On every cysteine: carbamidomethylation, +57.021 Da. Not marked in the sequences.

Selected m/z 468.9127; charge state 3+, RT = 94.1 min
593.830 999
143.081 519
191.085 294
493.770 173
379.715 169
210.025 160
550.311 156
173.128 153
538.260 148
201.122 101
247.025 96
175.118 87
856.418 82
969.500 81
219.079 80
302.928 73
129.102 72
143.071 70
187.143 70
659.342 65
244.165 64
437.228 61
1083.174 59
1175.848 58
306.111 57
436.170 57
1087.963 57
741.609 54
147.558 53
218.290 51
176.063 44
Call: SMSLLDIERANR
Estimated probability: 0.99
Modifications: none
Chemical formula: C57H101N19O20S
Monoisotopic mass: 1403.7191 Da
Precursor mass error: -2.0 ppm
Explained intensity: 60%
Protein: Putative mitochondrial RNA binding complex 1 subunit (C3747_33g250, A0A2V2X415)
Location: 481-492
Species: Trypanosoma cruzi
Assignments:
int SL-CO	173.13
y1	175.12
a2	191.09
int SL	201.12
b2	219.08
b3	306.11
y6++	379.72
y7++	437.23
y8++	493.77
y9++	550.31
y10++	593.83
y11++	659.34
y7-NH3	856.42
y8-NH3	969.50

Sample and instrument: The study covers Leishmania tarentolae and Trypanosoma cruzi cruzi. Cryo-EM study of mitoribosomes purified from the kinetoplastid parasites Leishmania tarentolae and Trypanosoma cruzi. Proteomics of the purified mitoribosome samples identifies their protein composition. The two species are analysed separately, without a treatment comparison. Protease used: trypsin. Measurements were performed with Q Exactive as the instrument.